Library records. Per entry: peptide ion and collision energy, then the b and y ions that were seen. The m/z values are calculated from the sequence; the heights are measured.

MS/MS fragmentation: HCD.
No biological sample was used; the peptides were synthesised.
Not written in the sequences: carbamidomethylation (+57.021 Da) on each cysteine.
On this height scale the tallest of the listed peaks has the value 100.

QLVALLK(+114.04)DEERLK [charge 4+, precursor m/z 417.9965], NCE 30
```
#1 147.113  13 = y(1)
#2 242.150  9 = b(2)
#3 260.197  10 = y(2)
#4 273.174  10 = y(4) 2+
#5 337.695  8 = y(5) 2+
#6 341.218  9 = b(3)
#7 382.216  7 = y(8) 3+
#8 395.209  26 = y(6) 2+
#9 412.255  13 = b(4)
#10 416.298  8 = y(3)
#11 419.910  10 = y(9) 3+
#12 443.589  2 = y(10) 3+
#13 516.278  100 = y(7) 2+
#14 525.340  4 = b(5)
#15 545.341  18 = y(4)
#16 572.820  94 = y(8) 2+
#17 629.362  38 = y(9) 2+
#18 664.880  47 = y(10) 2+
#19 674.383  20 = y(5)
#20 714.414  5 = y(11) 2+
#21 789.410  50 = y(6)
#22 1031.548  12 = y(7)
```

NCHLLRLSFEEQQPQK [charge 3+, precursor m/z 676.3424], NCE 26
```
#1 147.113  8 = y(1)
#2 275.081  23 = b(2)
#3 372.224  38 = y(3)
#4 397.708  14 = b(6) 2+
#5 412.140  14 = b(3)
#6 454.250  10 = b(7) 2+
#7 497.766  16 = b(8) 2+
#8 517.251  2 = y(8) 2+
#9 525.224  8 = b(4)
#10 571.300  5 = b(9) 2+
#11 628.341  9 = y(5)
#12 635.822  15 = b(10) 2+
#13 695.360  15 = y(11) 2+
#14 700.343  17 = b(11) 2+
#15 751.902  35 = y(12) 2+
#16 757.384  12 = y(6)
#17 764.372  16 = b(12) 2+
#18 808.444  49 = y(13) 2+
#19 828.402  41 = b(13) 2+
#20 876.973  100 = y(14) 2+
#21 886.427  13 = y(7)
#22 940.957  7 = b(15) 2+
#23 956.989  2 = y(15) 2+
#24 994.525  3 = b(8)
#25 1033.495  10 = y(8)
#26 1120.527  7 = y(9)
#27 1141.594  2 = b(9)
#28 1233.611  2 = y(10)
```

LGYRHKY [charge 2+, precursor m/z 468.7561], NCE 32
```
#1 182.081  18 = y(1)
#2 310.176  40 = y(2)
#3 378.219  100 = b(6) 2+
#4 412.214  17 = y(6) 2+
#5 490.277  27 = b(4)
#6 627.336  38 = b(5)
#7 766.399  23 = y(5)
#8 823.421  43 = y(6)
```